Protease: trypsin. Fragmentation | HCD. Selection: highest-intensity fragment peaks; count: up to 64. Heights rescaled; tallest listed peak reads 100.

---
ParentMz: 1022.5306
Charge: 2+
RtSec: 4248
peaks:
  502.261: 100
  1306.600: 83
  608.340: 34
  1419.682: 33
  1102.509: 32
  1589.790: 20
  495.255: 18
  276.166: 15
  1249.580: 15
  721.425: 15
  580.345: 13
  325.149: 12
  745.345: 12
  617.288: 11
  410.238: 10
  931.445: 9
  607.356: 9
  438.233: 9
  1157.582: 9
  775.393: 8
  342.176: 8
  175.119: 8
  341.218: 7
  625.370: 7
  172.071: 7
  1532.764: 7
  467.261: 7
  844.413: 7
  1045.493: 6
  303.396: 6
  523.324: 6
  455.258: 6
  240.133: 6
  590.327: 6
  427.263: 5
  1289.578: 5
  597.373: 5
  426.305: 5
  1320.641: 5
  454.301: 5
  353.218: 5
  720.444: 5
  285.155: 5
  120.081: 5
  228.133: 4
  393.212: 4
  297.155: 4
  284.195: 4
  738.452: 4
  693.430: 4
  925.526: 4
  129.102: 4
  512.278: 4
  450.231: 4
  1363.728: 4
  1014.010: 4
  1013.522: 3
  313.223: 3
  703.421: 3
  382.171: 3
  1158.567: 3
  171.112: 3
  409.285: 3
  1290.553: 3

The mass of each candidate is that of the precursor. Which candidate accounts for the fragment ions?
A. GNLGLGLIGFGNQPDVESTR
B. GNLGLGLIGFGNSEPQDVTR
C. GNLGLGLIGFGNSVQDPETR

C, peptide GNLGLGLIGFGNSVQDPETR.

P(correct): 98%
Peak identities: 120.081: immonium F, 171.112: internal LG, 172.071: b2, 175.119: y1, 228.133: internal NL, 276.166: y2, 284.195: internal LGL, 285.155: b3, 325.149: b4-NH3, 341.218: internal LGLG, 342.176: b4, 427.263: a5, 438.233: b5-NH3, 455.258: b5, 495.255: b6-NH3, 502.261: y4, 512.278: b6, 597.373: a7, 607.356: b7-H2O, 608.340: b7-NH3, 617.288: y5, 625.370: b7, 720.444: b8-H2O, 721.425: b8-NH3, 738.452: b8, 745.345: y6, 844.413: y7, 931.445: y8, 1013.522: precursor-H2O²⁺, 1014.010: precursor-NH3²⁺, 1045.493: y9, 1102.509: y10, 1249.580: y11, 1289.578: y12-NH3, 1306.600: y12, 1419.682: y13, 1532.764: y14, 1589.790: y15
Probable co-eluting peptide: QIAELGIYPAVDPLDSTSR [z=2] - 450.231: y4, 775.393: y7, 1157.582: y11, 1320.641: y12